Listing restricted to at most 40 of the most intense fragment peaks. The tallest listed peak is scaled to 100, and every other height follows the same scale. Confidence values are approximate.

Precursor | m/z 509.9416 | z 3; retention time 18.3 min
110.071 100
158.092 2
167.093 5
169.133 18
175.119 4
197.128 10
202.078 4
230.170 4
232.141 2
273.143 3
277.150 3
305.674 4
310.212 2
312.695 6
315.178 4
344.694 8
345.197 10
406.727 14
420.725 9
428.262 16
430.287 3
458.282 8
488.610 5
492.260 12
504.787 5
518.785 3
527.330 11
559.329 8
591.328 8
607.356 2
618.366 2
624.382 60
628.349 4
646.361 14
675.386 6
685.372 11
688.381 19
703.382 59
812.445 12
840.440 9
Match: (+229.16)-DITSGHPVIM(+15.99)GR [almost certain, 99%]
Mods: a TMT 6/10/11-plex tag on the N-terminus and oxidation on M10 | Elemental formula: C62[13C]4H111N18[15N]O20S | Calculated mass: 1526.8078 Da | Error: -3.2 ppm | Share of listed intensity explained: 92% | Bonds covered: 10 of 11 | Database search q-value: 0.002 | Precursor neutral mass: 1526.803 Da | Order taken from the database: I9-M10
What each peak is:
175.119 → y1 +R
232.141 → y2 +G
492.260 → y4 +IM(+15.99)
591.328 → y5 +V
688.381 → y6 +P
344.694 → y6++
345.197 → b1 +(+229.16)-D
458.282 → b2 +I
559.329 → b3 +T
646.361 → b4 +S
703.382 → b5 +G
840.440 → b6 +H
420.725 → b6++
518.785 → b8++ +PV
158.092 → y1-NH3
315.178 → y3-CH4SO
428.262 → y4-CH4SO
527.330 → y5-CH4SO
624.382 → y6-CH4SO
312.695 → y6-CH4SO++
628.349 → b4-H2O
685.372 → b5-H2O
430.287 → a2
618.366 → a4
675.386 → a5
812.445 → a6
488.610 → prec-CH4SO+++
169.133 → internal-PV-CO
197.128 → internal-PV
310.212 → internal-PVI
110.071 → imm(H)
230.170 → whole tag

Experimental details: The sample was taken from Chryseobacterium sp. P567. The sample: strain: WX1; material: cells; time: 24 h; medium: doxycycline degradation medium. The protease used was trypsin. These are HCD spectra acquired on Orbitrap Exploris 480.